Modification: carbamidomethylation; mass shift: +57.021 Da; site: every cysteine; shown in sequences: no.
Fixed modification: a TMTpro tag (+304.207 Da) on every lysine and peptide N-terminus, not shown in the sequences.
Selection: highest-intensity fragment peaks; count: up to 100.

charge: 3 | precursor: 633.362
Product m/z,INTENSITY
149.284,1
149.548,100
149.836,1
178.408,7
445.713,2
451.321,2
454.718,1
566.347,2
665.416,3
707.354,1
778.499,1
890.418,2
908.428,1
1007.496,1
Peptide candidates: {"DSAQ[Deamidated]NSVIIVDK": "80%", "another sequence or form": "20%"}
Peak labels: 451.321 y1; 566.347 y2; 665.416 y3; 778.499 y4; 707.354 b4; 908.428 b6; 1007.496 b7; 890.418 b6-18

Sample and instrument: The sample was prepared from Homo sapiens. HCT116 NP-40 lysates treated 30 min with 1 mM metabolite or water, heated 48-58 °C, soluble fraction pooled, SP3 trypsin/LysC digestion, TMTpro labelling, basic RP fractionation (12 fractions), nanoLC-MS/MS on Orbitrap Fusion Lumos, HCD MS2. Recorded for this sample: strain: HCT116; material: cell lysate; extract: soluble fraction after 48-58 °C heat gradient; multiplexed treatments: water control, O-acetyl-ADP-ribose, ADP-ribose, nicotinamide, NAD, AMP (1 mM each). Digestion: trypsin. Fragmentation by HCD; spectra measured on Orbitrap Fusion Lumos.